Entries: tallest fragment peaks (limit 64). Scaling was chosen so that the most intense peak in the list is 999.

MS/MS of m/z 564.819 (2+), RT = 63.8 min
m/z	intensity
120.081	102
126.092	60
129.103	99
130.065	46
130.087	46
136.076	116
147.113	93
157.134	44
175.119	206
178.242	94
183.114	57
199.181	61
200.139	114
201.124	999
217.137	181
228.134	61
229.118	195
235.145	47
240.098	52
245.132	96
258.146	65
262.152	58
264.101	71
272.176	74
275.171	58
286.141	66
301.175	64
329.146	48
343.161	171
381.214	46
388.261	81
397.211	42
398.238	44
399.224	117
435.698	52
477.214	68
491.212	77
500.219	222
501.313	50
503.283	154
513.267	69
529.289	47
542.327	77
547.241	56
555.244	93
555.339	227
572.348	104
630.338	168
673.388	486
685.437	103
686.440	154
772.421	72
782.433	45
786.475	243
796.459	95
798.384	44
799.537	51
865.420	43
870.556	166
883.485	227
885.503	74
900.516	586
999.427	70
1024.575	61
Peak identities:
* 147.11 = y1
* 275.17 = y2
* 503.28 = y4
* 673.39 = y5
* 786.48 = y6
* 900.52 = y7
* 229.12 = b2
* 343.16 = b3
* 129.10 = y1-18
* 130.09 = y1-17
* 258.15 = y2-17
* 883.49 = y7-17
* 201.12 = a2
* 200.14 = int(IN-28)
* 228.13 = int(IN)
* 286.14 = int(K(+42.01)D)
* 398.24 = int(NLK(+42.01))
* 399.22 = int(LK(+42.01)D)
* 513.27 = int(NLK(+42.01)D)
* 126.09 = imm. K(ac)-17
Peptide call: DINLK(+42.01)DLQK, 90%
Modifications: acetylation on K5; Share of listed intensity explained: 51%; Bonds covered: 6 of 8; Measured neutral mass: 1127.623 Da

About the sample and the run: The origin of the sample is Moorella thermoacetica ATCC 39073. Sample conditions: strain: ATCC 39073. Digestion was done with trypsin. Data were collected with HCD fragmentation on Orbitrap Fusion Lumos.